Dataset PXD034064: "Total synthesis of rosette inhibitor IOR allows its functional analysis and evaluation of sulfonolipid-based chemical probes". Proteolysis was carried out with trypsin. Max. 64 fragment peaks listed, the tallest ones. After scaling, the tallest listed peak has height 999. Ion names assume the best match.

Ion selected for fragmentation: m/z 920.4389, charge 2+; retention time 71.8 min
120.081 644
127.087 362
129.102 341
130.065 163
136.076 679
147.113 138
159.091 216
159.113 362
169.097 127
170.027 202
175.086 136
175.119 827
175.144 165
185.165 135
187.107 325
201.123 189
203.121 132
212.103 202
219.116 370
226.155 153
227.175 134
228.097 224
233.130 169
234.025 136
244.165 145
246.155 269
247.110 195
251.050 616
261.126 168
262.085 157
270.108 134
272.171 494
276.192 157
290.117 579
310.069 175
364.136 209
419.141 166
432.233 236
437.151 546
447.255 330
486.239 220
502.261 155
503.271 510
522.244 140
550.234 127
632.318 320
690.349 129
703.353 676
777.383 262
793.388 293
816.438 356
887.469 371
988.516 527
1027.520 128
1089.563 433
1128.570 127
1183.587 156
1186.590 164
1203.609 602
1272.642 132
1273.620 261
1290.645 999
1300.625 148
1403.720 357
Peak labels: 159.091: W immonium | 159.113: a(2) | 169.097: b(2)-H2O | 175.119: y(1) | 187.107: b(2) | 201.123: internal LS | 233.130: internal M[+15.9949]L-CO | 246.155: y(2) | 251.050: internal CM[+15.9949] | 261.126: internal M[+15.9949]L | 290.117: b(3) | 364.136: internal CM[+15.9949]L | 419.141: b(4)-H2O | 432.233: y(3) | 437.151: b(4) | 486.239: y(4)-NH3 | 503.271: y(4) | 522.244: a(5) | 550.234: b(5) | 632.318: y(5) | 703.353: y(6) | 816.438: y(7) | 887.469: y(8) | 988.516: y(9) | 1089.563: y(10) | 1186.590: y(11)-NH3 | 1203.609: y(11) | 1272.642: y(12)-H2O | 1273.620: y(12)-NH3 | 1290.645: y(12) | 1403.720: y(13)
Potential peptides:
* SVCM[+15.9949]LSNTTAIAEAWAR, 0.90